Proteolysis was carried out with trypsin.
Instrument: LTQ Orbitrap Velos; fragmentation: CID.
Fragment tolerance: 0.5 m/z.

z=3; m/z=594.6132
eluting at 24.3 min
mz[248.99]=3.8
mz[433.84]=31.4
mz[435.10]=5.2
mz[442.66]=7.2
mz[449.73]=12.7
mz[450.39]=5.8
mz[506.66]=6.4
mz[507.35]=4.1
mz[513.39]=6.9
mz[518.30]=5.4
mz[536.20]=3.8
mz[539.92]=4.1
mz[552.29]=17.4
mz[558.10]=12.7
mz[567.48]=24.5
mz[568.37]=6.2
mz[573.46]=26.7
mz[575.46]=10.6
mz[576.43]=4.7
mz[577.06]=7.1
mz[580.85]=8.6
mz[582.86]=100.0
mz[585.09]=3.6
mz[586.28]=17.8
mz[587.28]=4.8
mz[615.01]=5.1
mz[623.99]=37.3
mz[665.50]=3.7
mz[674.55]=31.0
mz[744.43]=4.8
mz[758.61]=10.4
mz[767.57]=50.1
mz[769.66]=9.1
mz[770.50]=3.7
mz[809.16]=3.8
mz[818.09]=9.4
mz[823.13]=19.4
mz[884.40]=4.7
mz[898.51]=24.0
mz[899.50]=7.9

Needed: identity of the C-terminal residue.
Lysine (K).

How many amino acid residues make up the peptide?
Its length is 17 residues.

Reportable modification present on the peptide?
Yes. To be listed: oxidation on M1.

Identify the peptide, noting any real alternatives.
M(+15.99)TWTPHNPGGTPPTSGK
Confidence: 99%
Lower-ranked matches: nothing close

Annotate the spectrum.
b2 at 248.99, b3 at 435.10, b7++ at 442.66, y10++ at 449.73, b4-H2O at 518.30, b4 at 536.20, y12++ at 575.46, y6 at 586.28, y6 iso1 at 587.28, y13++ at 623.99, y14++ at 674.55, y8 at 744.43, y15-H2O++ at 758.61, y15++ at 767.57, y16++ at 818.09, b7 at 884.40, y10 at 898.51, y10 iso1 at 899.50

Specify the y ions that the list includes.
y6, y8, y10, y12, y13, y14, y15 and y16.

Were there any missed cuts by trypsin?
Count: 0.

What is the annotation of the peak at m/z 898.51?
At m/z 898.51: y10, corresponding to the last 10 residues (PGGTPPTSGK), charge 1+.